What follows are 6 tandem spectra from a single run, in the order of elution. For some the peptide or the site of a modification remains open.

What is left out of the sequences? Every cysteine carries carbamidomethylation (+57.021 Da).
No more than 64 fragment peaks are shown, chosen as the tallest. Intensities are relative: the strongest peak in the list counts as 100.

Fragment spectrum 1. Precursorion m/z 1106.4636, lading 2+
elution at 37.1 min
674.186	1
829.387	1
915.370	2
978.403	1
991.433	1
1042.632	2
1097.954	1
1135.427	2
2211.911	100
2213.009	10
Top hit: GVTVCICEAGYSGEHCQER 60%; alternatively something else 40%
Interpreted peaks:
915.370 → y7
1097.954 → p-NH3++
2211.911 → p

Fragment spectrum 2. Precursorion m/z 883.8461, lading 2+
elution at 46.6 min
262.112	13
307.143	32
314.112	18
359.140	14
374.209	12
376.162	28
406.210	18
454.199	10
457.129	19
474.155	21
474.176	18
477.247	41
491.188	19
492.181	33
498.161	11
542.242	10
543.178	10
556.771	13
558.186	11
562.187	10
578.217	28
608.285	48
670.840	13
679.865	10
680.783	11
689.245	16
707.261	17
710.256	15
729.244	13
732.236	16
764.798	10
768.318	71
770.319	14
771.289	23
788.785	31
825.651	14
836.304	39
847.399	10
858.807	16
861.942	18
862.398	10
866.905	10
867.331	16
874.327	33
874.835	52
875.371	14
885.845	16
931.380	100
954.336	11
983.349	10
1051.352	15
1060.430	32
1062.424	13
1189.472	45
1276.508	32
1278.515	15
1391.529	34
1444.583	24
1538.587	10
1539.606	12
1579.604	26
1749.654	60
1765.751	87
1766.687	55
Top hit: NNFDSEEYCMAVCK 99%
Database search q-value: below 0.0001
Residues the ladder does not order: C13-K14
Interpreted peaks:
307.143 → y2
359.140 → b3-NH3
376.162 → b3
406.210 → y3
474.155 → b4-NH3
477.247 → y4
491.188 → b4
578.217 → b5
608.285 → y5
689.245 → b6-H2O
707.261 → b6
768.318 → y6
836.304 → b7
874.835 → p-H2O++
931.380 → y7
1060.430 → y8
1189.472 → y9
1276.508 → y10
1391.529 → y11
1538.587 → y12
1766.687 → p

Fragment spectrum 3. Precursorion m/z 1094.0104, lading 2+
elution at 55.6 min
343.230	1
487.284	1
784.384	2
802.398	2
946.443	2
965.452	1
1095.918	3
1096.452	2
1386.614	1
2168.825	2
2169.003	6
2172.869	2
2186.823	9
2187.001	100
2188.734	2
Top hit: GTGEVTGTVYFEQESDGSPVK 90%
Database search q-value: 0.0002
Residues the ladder does not order: G1-Y10, F11-E12, Q13-D16, G17-S18, P19-K21
Interpreted peaks:
343.230 → y3
487.284 → y5
784.384 → b9-H2O
946.443 → y9
965.452 → b10
2187.001 → p

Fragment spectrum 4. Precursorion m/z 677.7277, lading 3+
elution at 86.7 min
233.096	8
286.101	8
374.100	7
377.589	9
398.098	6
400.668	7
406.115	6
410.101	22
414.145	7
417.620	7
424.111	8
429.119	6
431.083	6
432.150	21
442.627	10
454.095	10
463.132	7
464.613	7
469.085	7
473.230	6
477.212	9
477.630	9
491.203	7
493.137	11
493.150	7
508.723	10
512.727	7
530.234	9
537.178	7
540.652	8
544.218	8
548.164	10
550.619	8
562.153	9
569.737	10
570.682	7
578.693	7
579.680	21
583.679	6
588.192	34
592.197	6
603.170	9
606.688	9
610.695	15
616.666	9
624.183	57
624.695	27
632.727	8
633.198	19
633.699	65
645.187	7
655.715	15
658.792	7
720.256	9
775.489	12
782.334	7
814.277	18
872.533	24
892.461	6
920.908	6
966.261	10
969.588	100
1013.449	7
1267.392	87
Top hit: TFRALLAVPAAQRPHLGGR 60%; alternatively something else 40%
Interpreted peaks:
872.533 → b8
969.588 → b9

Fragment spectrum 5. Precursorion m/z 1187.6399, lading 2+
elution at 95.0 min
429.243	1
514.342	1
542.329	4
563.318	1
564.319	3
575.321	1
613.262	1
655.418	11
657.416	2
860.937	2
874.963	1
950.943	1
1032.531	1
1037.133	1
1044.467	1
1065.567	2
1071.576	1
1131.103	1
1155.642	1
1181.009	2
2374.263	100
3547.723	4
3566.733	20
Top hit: FPLALIPEM[Oxidation]NSQVLELPYVGK 90%
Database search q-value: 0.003
Residues the ladder does not order: F1-P2, L3-A4, P7-L16, P17-K21
Interpreted peaks:
429.243 → b4
542.329 → b5
563.318 → y5
564.319 → y10-H2O++
655.418 → b6
1065.567 → y19++
2374.263 → p

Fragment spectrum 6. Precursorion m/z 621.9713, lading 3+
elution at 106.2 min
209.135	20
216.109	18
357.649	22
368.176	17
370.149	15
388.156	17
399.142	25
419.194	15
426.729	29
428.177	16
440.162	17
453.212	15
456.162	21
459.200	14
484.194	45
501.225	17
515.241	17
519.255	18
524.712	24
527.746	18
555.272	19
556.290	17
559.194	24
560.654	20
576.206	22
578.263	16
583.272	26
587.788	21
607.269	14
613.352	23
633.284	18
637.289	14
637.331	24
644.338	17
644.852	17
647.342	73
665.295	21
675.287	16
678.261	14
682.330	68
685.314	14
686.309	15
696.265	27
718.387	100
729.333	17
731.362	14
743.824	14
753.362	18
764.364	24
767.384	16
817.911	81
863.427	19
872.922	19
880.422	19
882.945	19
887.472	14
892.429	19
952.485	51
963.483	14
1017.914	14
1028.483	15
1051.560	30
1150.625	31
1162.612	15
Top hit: TETNMHVVSFAYSHIK 90%
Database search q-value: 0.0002
Residues the ladder does not order: T1-M5, S9-F10, Y12-K16
Interpreted peaks:
357.649 → b6++
368.176 → int MHV
428.177 → b4-H2O
459.200 → int AYSH
484.194 → int TNMH
644.338 → y11++
647.342 → y5
696.265 → b6-H2O
718.387 → y6
872.922 → y15-H2O++
952.485 → y8
1051.560 → y9
1150.625 → y10

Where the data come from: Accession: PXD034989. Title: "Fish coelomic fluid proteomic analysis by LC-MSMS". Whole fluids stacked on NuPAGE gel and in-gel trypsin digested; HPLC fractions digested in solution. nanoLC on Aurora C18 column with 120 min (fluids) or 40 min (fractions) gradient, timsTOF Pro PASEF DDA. The sample was digested using trypsin. The peptides were measured on timsTOF Pro.